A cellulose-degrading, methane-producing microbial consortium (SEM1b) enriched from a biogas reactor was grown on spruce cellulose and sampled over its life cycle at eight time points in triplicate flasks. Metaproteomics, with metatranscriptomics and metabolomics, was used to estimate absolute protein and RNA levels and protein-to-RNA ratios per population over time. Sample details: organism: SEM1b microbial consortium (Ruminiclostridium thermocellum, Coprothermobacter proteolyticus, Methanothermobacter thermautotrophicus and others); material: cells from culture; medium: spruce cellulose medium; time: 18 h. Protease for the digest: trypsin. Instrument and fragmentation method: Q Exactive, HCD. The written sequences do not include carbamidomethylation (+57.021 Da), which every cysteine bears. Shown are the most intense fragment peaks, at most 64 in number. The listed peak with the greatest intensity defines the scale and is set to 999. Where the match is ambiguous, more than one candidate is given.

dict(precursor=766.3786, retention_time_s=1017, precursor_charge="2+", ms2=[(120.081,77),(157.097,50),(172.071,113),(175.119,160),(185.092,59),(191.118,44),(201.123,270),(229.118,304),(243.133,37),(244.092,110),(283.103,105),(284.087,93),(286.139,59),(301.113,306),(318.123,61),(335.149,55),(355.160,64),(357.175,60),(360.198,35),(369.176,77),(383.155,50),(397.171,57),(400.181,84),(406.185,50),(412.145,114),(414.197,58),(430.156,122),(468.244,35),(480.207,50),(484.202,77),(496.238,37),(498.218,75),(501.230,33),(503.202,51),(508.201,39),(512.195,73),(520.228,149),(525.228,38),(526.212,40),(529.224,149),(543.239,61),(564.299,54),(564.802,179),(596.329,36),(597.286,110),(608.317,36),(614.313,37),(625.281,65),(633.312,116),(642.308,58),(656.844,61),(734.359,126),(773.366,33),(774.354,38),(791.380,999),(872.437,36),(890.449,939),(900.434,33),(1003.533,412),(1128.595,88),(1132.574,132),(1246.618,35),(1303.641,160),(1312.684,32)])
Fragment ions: 175.119: y1 +R, 335.149: y2 +C, 406.185: y3 +A, 520.228: y4 +N, 633.312: y5 +I, 734.359: y6 +T, 791.380: y7 +G, 890.449: y8 +V, 1003.533: y9 +I, 1132.574: y10 +E, 1246.618: y11 +N, 1303.641: y12 +G, 229.118: b2 +VE, 286.139: b3 +G, 400.181: b4 +N, 529.224: b5 +E, 642.308: b6 +I, 318.123: y2-17, 503.202: y4-17, 773.366: y7-18, 774.354: y7-17, 872.437: y8-18, 383.155: b4-17, 512.195: b5-17, 625.281: b6-17, 201.123: a2, 501.230: a5, 614.313: a6, 157.097: internal VG, 172.071: internal GN, 243.133: internal EI, 244.092: internal NE, 283.103: internal EGN-18, 301.113: internal EGN, 357.175: internal NEI, 414.197: internal GNEI, 430.156: internal EGNE
Candidates:
- VEGNEIVGTINACR | 0.99
PTMs: only the fixed ones
Chemical formula: C62H106N20O23S
Share of listed intensity explained: 77%
Cleavages seen: 12 of 13
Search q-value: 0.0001
Protein match: Formylmethanofuran dehydrogenase subunit B (HA285_05520, A0A7J4MWB5)
Residues: 23-36
Organism: Methanothermobacter thermautotrophicus